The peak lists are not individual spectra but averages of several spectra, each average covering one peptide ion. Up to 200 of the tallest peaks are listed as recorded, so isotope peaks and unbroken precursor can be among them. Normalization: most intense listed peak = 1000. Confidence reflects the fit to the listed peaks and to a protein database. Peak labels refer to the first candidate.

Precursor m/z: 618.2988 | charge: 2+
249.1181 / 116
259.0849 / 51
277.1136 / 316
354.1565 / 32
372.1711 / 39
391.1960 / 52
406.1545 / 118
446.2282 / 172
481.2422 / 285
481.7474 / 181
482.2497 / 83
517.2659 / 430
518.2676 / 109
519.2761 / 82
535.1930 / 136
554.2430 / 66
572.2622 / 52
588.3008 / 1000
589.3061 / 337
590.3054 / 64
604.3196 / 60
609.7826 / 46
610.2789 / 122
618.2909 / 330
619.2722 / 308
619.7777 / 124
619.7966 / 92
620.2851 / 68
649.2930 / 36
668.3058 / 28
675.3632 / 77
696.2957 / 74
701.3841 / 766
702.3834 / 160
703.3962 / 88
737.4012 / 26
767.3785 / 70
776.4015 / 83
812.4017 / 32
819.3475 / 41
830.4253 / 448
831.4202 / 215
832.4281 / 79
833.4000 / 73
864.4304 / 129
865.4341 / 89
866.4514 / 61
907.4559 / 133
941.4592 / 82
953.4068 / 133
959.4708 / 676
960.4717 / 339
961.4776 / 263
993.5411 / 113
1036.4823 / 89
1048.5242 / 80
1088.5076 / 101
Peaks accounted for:
- 446.2282: y4
- 517.2659: y5 +A
- 588.3008: y6 +A
- 701.3841: y7 +L
- 830.4253: y8 +E
- 959.4708: y9 +E
- 1088.5076: y10 +E
- 277.1136: b2 +FE
- 406.1545: b3 +E
- 535.1930: b4 +E
- 941.4592: y9-H2O
- 249.1181: a2
- 609.7826: precursor-NH3(2+)
- 618.2909: precursor(2+)
- 259.0849: internal EE
- 354.1565: internal EEL-H2O
- 372.1711: internal EEL
- 518.2676: y5 isotope
- 589.3061: y6 isotope
- 590.3054: y6 2nd isotope
- 702.3834: y7 isotope
- 703.3962: y7 2nd isotope
- 831.4202: y8 isotope
- 832.4281: y8 2nd isotope
- 960.4717: y9 isotope
- 961.4776: y9 2nd isotope
Candidates, best first: {"FEEELAAEAAR": "99%"}
Theoretical neutral mass: 1234.5830 Da; Matched intensity: 69%; Bonds covered: 7 of 10; Order taken from the database: E8-R11

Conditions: The analysed material came from Zea mays. Which fragmentation method? CID.